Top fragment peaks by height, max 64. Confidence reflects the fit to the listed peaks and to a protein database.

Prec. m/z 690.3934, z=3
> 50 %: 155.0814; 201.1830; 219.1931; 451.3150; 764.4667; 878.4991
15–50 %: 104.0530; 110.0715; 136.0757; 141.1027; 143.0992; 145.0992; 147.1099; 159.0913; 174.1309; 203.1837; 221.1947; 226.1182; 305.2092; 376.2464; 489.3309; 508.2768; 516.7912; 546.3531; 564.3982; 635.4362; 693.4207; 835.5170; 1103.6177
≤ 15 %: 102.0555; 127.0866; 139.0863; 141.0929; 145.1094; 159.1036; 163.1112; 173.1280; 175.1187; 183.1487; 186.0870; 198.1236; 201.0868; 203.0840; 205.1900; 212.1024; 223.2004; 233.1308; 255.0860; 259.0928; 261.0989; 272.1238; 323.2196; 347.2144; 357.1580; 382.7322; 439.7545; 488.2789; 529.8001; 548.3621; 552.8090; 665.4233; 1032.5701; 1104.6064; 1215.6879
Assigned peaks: immonium E at 102.06; immonium M at 104.05; internal-PGA at 226.12; internal-AEA at 272.12; intact tag at 305.21; internal-PGAM at 357.16; b1 at 376.25; y1 at 451.32; b2 at 489.33; b3 at 546.35; y2 at 564.40; y3 at 635.44; a4 at 665.42; b4 at 693.42; b5 at 764.47; y5 at 835.52; b6 at 878.50; b8 at 1032.57; b9 at 1103.62
Top hit: (itraq8)-ALGFANPGAMAEAIK(itraq8), 0.99
Precursor error: -0.8 ppm; Bond coverage: 12 of 14; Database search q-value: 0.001; Protein: arginine--tRNA ligase (PCOR1329_LOCUS47273, A0ABN9UCA8); Protein positions: 57-71; Measured neutral mass: 2068.158 Da

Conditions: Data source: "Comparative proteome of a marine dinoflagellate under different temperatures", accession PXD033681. Sampled organism(s): Prorocentrum donghaiense. The study asks how temperature changes the proteome of the marine dinoflagellate Prorocentrum donghaiense. Cultures were acclimated semi-continuously at 19, 22, 25 and 28 °C, and two biological replicates per temperature were combined in one iTRAQ 8-plex set that was fractionated before LC-MS/MS. Sample conditions: material: cells; medium: K medium in filtered seawater (30 psu); itraq mix: 19, 22, 25 and 28 °C, two biological replicates each. The proteins underwent trypsin digestion. MS2 spectra: HCD, acquired on Q Exactive.